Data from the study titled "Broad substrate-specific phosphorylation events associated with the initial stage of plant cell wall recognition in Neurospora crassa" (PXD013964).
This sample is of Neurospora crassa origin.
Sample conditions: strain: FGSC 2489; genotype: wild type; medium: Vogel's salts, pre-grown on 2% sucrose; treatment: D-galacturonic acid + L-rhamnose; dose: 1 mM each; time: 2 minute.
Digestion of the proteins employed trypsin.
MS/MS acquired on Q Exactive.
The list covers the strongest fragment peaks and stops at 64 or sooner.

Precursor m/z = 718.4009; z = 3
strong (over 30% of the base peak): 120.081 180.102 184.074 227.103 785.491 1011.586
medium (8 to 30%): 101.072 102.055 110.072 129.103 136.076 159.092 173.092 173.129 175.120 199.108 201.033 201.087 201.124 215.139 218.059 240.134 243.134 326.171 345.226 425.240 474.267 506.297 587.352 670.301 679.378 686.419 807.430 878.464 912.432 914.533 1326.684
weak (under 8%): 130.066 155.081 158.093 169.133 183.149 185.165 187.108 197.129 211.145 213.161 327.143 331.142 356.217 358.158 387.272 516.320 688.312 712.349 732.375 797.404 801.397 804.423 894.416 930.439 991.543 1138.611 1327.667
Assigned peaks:
y1+ +R	175.120
y3+ +VA	345.226
y4+ +E	474.267
y5+ +L	587.352
y6+ +V	686.419
y7+ +V	785.491
y8+ +E	914.533
y9+ +P	1011.586
y9++	506.297
b2+ +AE	201.087
b7+	688.312
b8+ +L	801.397
b9+ +E	930.439
y1-NH3+	158.093
b7-H2O+	670.301
b9-H2O+	912.432
a2+	173.092
int(VPE)	326.171
int(ILE)	356.217
int(VPEV)	425.240
immonium E	102.055
Match: AETADSILELVPEVVLEVAR
Assignment confidence: highly likely
Mods: none
Precursor error: +8.4 ppm
Backbone bonds with an ion: 12 of 19
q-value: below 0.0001
Protein: Thiamine-phosphate pyrophosphorylase (NCU11173, A7UVT5)
Precursor neutral mass: 2152.181 Da
Stretches of unproven order: A1-E2, T3-I7, L10-V11, V18-A19